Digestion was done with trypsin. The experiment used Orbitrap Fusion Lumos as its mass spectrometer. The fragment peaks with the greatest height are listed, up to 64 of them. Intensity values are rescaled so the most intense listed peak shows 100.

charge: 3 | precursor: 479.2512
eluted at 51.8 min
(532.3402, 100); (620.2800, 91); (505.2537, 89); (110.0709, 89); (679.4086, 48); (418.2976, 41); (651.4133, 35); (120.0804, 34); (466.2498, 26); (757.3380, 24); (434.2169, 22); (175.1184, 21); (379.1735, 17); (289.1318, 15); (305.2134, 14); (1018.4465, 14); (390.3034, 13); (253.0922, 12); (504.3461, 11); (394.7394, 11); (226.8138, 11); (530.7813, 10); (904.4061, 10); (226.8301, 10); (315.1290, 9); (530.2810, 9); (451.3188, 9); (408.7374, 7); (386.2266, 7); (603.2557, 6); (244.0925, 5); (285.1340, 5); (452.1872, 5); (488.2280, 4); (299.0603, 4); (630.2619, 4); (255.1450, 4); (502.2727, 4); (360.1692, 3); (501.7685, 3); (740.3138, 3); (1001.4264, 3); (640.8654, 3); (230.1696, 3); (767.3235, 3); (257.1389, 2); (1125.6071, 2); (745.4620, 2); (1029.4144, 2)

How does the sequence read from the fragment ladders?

Since the precursor at m/z 479.2512 has charge 3+, its neutral mass is 1434.732 Da.

y series, C-terminal residue first, counted from water plus a proton (19.018):
y1 175.1184: +156.1006 = R
y ion 434.2169: +259.0985 = maybe C + R, or M + Q; order not shown
y ion 505.2537: +71.0368 = A
y ion 620.2800: +115.0263 = D
y ion 757.3380: +137.0580 = H
y ion 904.4061: +147.0681 = F
y ion 1018.4465: +114.0404 = N
The whole peptide (MH+) lies 417.29 above the last y ion, matching L/I with the terminal +304.21

Take a proton (1.007) as the start and read the b series from the N-terminus:
b1 418.2976: +417.2903 = L/I with the terminal +304.21
b2 532.3402: +114.0426 = N
b3 679.4086: +147.0684 = F

Combined: (tmtpro)-LNFHDA<259.0985>R. These steps give only the mass of each gap. Leu and Ile weigh the same, so both are written L.

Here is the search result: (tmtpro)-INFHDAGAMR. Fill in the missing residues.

Gap 259.0985 -> GAM (259.099)
The peptide's calculated mass is 1434.736 Da.

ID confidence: secure, 99%
Fragment assignments: 532.3402 (b_2), 620.2800 (y_6), 505.2537 (y_5), 110.0709 (immonium H), 679.4086 (b_3), 418.2976 (b_1), 651.4133 (a_3), 120.0804 (immonium F), 466.2498 (b_5²⁺), 757.3380 (y_7), 434.2169 (y_4), 175.1184 (y_1), 379.1735 (y_7²⁺), 289.1318 (y_2-NH3), 305.2134 (whole tag), 1018.4465 (y_9), 390.3034 (a_1), 253.0922 (internal HD), 504.3461 (a_2), 530.7813 (b_7²⁺ isotope), 904.4061 (y_8), 315.1290 (internal DAGA), 530.2810 (b_7²⁺), 408.7374 (b_4²⁺), 603.2557 (y_6-NH3), 244.0925 (internal DAG), 285.1340 (internal FH), 488.2280 (y_5-NH3), 502.2727 (b_6²⁺ isotope), 360.1692 (y_3-NH3), 501.7685 (b_6²⁺), 740.3138 (y_7-NH3), 1001.4264 (y_9-NH3), 257.1389 (internal FH-CO)